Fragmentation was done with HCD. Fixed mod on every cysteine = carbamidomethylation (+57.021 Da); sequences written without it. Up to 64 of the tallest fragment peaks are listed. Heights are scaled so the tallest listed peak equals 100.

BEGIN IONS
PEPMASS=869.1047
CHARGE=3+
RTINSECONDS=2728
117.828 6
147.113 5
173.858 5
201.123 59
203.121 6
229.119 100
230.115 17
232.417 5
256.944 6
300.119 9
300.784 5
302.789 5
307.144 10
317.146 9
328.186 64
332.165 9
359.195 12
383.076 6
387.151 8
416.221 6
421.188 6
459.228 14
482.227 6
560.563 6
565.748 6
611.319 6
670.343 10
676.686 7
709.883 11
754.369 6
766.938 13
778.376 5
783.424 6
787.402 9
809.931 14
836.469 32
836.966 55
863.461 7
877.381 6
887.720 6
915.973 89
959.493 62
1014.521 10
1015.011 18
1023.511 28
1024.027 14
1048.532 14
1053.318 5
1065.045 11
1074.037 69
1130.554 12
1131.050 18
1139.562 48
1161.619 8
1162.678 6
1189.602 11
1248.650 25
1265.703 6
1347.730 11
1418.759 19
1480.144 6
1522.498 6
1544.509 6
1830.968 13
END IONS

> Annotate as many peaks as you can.
y1 147.113, y2 307.144, y3 421.188, y9 1048.532, y10 1161.619, y11 1248.650, y12 1347.730, y13 1418.759, y13^2 709.883, y15^2 809.931, y17 1830.968, y17^2 915.973, y18^2 959.493, y19^2 1023.511, y20^2 1074.037, y21^2 1139.562, b2 229.119, b3 328.186, b4 459.228, y19-H2O^2 1014.521, y19-NH3^2 1015.011, y20-H2O^2 1065.045, y21-H2O^2 1130.554, y21-NH3^2 1131.050, a2 201.123, internal TQ 230.115, internal SPD 300.119, internal TQS 317.146, internal VMT 332.165, internal SPDS 387.151

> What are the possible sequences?
DIVMTQSPDSLAVSLGERATINCK (near certain, 99%)

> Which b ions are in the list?
b2, b3 and b4.

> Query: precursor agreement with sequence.
theoretical_mz=869.1035; error=+1.4 ppm.